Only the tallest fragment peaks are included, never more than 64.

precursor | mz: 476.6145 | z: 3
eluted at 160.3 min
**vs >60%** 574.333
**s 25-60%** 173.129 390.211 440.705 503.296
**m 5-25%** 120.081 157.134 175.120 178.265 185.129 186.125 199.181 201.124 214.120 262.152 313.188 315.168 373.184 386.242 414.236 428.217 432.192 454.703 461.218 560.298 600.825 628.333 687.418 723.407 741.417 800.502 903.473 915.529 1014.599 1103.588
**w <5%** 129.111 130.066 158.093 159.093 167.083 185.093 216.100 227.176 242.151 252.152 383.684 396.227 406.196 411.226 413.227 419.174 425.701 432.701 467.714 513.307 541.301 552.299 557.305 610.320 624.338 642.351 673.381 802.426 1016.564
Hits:
  TVNVVDLLALQSR (prob. 0.99)
Mods: none | Intensity explained: 71% | Taxon: Rhizobium etli
Labelled peaks:
m/z 157.134: int. LA-CO
m/z 158.093: y1-NH3
m/z 173.129: a2
m/z 175.120: y1
m/z 185.129: int. LA
m/z 186.125: int. VN-CO
m/z 201.124: b2
m/z 214.120: int. VN
m/z 216.100: int. QS
m/z 242.151: int. LQ
m/z 252.152: y4++
m/z 262.152: y2
m/z 313.188: int. VNV
m/z 315.168: b3
m/z 373.184: y3-NH3
m/z 386.242: a4
m/z 390.211: y3
m/z 396.227: b4-H2O
m/z 414.236: b4
m/z 428.217: int. NVVD
m/z 503.296: y4
m/z 513.307: b5
m/z 557.305: y5-NH3
m/z 574.333: y5
m/z 610.320: b6-H2O
m/z 628.333: b6
m/z 687.418: y6
m/z 723.407: b7-H2O
m/z 741.417: b7
m/z 800.502: y7
m/z 915.529: y8
m/z 1014.599: y9
Apparently also in the isolation window: LLPSLTELFTHR, 3+, precursor 476.27. Ions: b2 227.176, y3 413.227, y4 560.298, y5 673.381, y6 802.426, y7 903.473, y9 1103.588

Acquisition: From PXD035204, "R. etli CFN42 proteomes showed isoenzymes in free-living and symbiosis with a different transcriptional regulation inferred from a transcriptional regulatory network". Source species: Rhizobium etli CFN 42. Recorded for this sample: strain: CFN42; material: bacteroids from root nodules; setting: symbiosis with Phaseolus vulgaris; time: 18 days post-inoculation. Protease used: trypsin. Instrument and fragmentation method: LTQ, HCD.